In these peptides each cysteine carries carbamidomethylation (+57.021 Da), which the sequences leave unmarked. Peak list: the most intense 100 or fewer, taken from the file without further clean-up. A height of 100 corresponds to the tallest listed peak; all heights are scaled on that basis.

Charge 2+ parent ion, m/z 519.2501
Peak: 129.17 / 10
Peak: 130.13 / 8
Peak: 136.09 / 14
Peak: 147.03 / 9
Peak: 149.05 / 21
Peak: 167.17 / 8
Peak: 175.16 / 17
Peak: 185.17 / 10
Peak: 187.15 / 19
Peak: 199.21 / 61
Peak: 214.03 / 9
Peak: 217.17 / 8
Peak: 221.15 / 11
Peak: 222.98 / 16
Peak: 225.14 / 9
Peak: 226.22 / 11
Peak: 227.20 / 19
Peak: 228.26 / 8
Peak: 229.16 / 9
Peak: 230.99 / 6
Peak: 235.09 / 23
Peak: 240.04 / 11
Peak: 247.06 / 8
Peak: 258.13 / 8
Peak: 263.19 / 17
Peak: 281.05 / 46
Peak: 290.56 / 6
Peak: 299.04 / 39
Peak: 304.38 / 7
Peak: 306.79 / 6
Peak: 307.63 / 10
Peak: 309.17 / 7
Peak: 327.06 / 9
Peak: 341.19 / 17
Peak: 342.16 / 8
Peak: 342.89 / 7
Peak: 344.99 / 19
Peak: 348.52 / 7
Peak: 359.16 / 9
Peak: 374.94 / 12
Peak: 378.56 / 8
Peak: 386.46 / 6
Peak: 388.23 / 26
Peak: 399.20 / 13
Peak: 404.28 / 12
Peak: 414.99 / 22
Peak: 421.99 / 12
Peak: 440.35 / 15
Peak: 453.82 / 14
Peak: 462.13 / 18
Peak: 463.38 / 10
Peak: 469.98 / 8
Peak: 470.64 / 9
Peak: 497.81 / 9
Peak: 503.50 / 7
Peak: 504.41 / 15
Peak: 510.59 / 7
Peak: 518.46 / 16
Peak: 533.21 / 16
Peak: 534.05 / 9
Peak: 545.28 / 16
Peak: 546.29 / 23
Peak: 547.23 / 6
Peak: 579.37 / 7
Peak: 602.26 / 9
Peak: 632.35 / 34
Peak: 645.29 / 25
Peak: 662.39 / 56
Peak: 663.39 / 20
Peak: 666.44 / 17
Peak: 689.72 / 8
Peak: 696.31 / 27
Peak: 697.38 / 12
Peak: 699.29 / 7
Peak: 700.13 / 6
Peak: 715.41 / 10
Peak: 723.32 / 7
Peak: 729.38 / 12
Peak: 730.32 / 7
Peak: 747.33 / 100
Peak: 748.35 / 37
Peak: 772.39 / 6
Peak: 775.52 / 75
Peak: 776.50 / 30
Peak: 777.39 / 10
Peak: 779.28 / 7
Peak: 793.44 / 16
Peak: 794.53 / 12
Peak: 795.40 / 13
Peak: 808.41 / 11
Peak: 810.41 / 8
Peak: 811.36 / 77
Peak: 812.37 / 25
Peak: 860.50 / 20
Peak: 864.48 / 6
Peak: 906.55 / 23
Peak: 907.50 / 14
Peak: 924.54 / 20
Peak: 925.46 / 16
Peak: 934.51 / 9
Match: LLDSM[+15.9949]SEAR (very strong, 98%)
Calculated mass: 1036.4859 Da; Explained intensity: 18%; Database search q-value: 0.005; Precursor neutral mass: 1036.486 Da
Identified fragments: 175.16 y1, 199.21 a2, 227.20 b2, 229.16 y2-17, 645.29 b6-18, 696.31 y6, 697.38 y6 iso1, 811.36 y7, 812.37 y7 iso1, 924.54 y8

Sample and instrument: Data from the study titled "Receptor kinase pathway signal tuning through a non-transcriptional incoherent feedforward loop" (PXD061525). Sample organism: Arabidopsis thaliana. Sample conditions: treatment: CLE45 peptide; material: roots; dose: 20 nM; time: 3 h treatment; extract: anti-GFP immunoprecipitate, gel lane 15-250 kDa. Proteolytic enzyme: trypsin. Which instrument? Orbitrap Fusion. Low-resolution MS/MS; allow 0.5 m/z on fragment masses.